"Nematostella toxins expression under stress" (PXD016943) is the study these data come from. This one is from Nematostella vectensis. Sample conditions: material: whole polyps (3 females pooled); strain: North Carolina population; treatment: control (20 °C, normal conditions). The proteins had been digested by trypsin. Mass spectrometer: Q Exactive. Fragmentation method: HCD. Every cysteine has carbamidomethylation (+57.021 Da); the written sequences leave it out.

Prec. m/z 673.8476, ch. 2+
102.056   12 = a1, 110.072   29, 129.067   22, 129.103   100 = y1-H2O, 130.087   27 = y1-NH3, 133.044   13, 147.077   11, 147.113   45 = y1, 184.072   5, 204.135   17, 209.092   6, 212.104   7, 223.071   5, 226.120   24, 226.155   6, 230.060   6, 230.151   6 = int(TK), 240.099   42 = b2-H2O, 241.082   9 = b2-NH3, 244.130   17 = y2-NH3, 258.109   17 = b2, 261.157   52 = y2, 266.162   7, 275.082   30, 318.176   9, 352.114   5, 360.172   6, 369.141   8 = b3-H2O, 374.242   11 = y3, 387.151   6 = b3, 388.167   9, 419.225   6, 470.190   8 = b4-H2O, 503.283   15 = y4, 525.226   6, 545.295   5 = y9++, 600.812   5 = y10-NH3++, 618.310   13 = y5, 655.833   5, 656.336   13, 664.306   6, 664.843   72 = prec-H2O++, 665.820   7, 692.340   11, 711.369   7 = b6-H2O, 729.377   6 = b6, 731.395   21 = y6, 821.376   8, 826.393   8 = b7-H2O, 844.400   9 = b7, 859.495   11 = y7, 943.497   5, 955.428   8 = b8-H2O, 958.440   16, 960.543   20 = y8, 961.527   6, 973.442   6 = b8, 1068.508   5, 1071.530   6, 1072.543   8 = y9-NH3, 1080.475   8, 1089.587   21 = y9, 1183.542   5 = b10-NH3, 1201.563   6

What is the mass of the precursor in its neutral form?
Mass (neutral) 1345.681 Da, computed as (m/z − 1.00728) × 2.

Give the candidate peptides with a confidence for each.
EQETKLDEINK (0.99)
Apparently also in the isolation window: CNIHESWTNGK/2 at m/z 673.30, with y2 204.135, b2 275.082, y3 318.176, b3 388.167, y4 419.225, b4 525.226, y6 692.340, y7 821.376, y8 958.440, y9 1071.530